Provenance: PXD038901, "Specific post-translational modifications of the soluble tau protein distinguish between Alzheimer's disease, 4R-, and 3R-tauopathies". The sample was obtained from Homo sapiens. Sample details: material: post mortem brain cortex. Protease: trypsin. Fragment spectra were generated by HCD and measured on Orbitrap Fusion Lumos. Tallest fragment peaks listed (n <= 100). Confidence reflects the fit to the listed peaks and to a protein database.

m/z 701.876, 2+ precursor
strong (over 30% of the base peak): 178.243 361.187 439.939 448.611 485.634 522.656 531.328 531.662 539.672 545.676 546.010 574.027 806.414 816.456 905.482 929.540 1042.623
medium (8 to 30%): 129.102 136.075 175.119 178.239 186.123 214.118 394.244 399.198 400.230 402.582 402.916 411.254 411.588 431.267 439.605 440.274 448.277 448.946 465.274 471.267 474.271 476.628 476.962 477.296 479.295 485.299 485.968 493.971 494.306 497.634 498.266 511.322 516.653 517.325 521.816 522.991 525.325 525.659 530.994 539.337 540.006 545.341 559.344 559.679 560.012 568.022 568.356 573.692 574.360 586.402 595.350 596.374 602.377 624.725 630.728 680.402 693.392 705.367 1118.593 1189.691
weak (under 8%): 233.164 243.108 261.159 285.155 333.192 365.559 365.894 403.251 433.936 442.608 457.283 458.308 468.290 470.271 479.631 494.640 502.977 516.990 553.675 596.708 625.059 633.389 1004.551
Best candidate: [Carbamyl]-IQNVVTSFAPQR
Posterior probability: 40%
Peak annotations: 175.119 = y1 +R, 400.230 = y3 +PQ, 471.267 = y4 +A, 705.367 = y6 +SF, 806.414 = y7 +T, 905.482 = y8 +V, 1004.551 = y9 +V, 1118.593 = y10 +N, 285.155 = b2 +[Carbamyl]-IQ, 399.198 = b3 +N, 498.266 = b4 +V, 129.102 = a1, 470.271 = a4